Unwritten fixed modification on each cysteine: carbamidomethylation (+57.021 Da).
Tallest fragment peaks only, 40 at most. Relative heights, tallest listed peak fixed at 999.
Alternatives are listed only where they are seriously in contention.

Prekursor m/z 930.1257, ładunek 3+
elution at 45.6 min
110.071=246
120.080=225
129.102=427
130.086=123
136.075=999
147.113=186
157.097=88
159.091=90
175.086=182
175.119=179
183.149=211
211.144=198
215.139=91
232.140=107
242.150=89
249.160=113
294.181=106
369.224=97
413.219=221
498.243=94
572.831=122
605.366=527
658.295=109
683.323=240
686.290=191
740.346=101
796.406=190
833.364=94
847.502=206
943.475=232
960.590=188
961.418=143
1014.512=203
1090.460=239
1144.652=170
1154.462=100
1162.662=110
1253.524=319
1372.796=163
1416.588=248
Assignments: {"y1": 147.113, "y2": 294.181, "y5": 605.366, "y7": 847.502, "y8": 960.590, "y9": 1162.662, "y11": 1372.796, "b2": 157.097, "b7": 686.290, "b8": 833.364, "b9": 961.418, "b10": 1090.460, "b11": 1253.524, "b12": 1416.588, "y1-NH3": 130.086, "y9-H2O": 1144.652, "y9-H2O++": 572.831, "a2": 129.102, "a7": 658.295, "int(PL-CO)": 183.149, "int(PL)": 211.144, "int(LT)": 215.139, "int(PLW[+15.9949])": 413.219, "Imm-H": 110.071, "Imm-F": 120.080, "Imm-Y": 136.075, "Imm-W": 159.091}
ID: VGGDYGHFQEYYPLW[+15.9949]INKPLTFK, 0.90
Modified residues: oxidation on W15
Calculated monoisotopic mass: 2787.3697 Da
Share of listed intensity explained: 76%
Bonds covered: 13 of 22
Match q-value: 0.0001
Measured neutral mass: 2787.355 Da
Residues whose order the peaks leave open: V1-G2, G3-H7, P13-L14, N17-K18, P19-T21

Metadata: The sample material stems from Prevotella intermedia ATCC 25611 = DSM 20706. Digestion of the proteins employed trypsin. The instrument was Orbitrap Fusion Lumos.